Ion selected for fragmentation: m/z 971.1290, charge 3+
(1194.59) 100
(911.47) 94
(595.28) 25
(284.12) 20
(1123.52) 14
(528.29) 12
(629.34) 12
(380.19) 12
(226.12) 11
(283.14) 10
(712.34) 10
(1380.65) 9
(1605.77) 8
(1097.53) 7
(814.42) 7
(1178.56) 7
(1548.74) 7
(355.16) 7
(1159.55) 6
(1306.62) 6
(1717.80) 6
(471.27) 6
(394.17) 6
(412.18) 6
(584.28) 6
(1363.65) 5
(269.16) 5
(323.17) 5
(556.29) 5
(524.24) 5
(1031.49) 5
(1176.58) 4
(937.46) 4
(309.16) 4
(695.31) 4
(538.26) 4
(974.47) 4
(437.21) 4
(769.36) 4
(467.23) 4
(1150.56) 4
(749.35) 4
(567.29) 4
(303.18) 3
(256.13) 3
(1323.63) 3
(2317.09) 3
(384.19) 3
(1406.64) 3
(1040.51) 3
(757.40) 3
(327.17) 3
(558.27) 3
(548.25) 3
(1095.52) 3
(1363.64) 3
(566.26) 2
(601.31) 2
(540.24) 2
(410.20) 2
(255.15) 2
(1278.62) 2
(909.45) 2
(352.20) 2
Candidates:
- GPPGASGAPGPQGFQGPAGEPGEPGQTGPAGAR [almost certain]
Modifications: none
Species: Canis lupus
Observed mass: 2910.365 Da
Order not shown by the fragments: G1-G4, P9-G10, P11-Q12, P17-A18, P29-A30, G31-R33
Fragment annotation:
y13	1194.59
y10	911.47
b8	595.28
int(GEP)	284.12
y6	528.29
y7	629.34
b5	380.19
int(PQ)	226.12
int(GPQ)	283.14
y15	1380.65
y18	1605.77
y12	1097.53
y9	814.42
b14	1178.56
y17	1548.74
int(PAGE)	355.16
b15	1306.62
b20	1717.80
y5	471.27
int(EPGQ)	412.18
int(PGPQGF)	584.28
int(PPGA)	323.17
b7	524.24
b13	1031.49
y13-H2O	1176.58
b4	309.16
int(PGQTGP)	538.26
b12	974.47
int(PGPQG)	437.21
b6	467.23
a14	1150.56
b10	749.35
a8	567.29
y3	303.18
int(TGP)	256.13
y14	1323.63
y25	2317.09
int(PGQT)	384.19
y11	1040.51
y8	757.40
int(TGPA)	327.17
int(PQGFQ)	558.27
b16	1363.64
int(PGEPGQ)	566.26
int(PPGAS)	410.20
a15	1278.62
a5	352.20

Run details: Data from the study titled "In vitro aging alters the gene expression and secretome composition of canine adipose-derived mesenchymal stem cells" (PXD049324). The sample was prepared from Canis lupus familiaris. The sample: strain: adipose-derived mesenchymal stem cells; material: secretome (conditioned culture medium); health: healthy donor; medium: serum-free DMEM low glucose, 48 h; extract: TCA/deoxycholate protein precipitation, trypsin digest. The protease here was trypsin. Mass spectrometer used: Q Exactive Plus.